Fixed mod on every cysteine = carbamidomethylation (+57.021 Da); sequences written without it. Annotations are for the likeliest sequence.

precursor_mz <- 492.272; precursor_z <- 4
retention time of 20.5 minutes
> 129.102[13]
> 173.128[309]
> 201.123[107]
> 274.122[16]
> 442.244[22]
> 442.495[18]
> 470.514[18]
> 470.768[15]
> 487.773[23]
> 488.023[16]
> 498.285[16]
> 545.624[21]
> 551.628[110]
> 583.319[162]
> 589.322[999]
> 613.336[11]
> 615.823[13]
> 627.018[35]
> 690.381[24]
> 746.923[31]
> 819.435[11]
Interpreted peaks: 690.381 is y12++, 746.923 is y13++, 498.285 is y13+++, 551.628 is y14+++, 589.322 is y15+++, 442.244 is y15++++, 627.018 is y16+++, 470.514 is y16++++, 201.123 is b2+, 129.102 is y1-H2O+, 470.768 is y8-H2O++, 613.336 is y11-NH3++, 173.128 is a2+, 487.773 is precursor-H2O++++, 274.122 is int(LC), 442.495 is y15++++ isotope, 488.023 is precursor-H2O++++ isotope
Best match: SLLCIHQGVHTGKKPYK (90%)
Chemical formula: C88H144N26O23S; Monoisotopic mass: 1965.0618 Da; Neutral mass: 1965.059 Da; Order taken from the database: H6-K17

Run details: Recorded for this sample: run type: standard. These are HCD spectra. Source: synthetic peptides.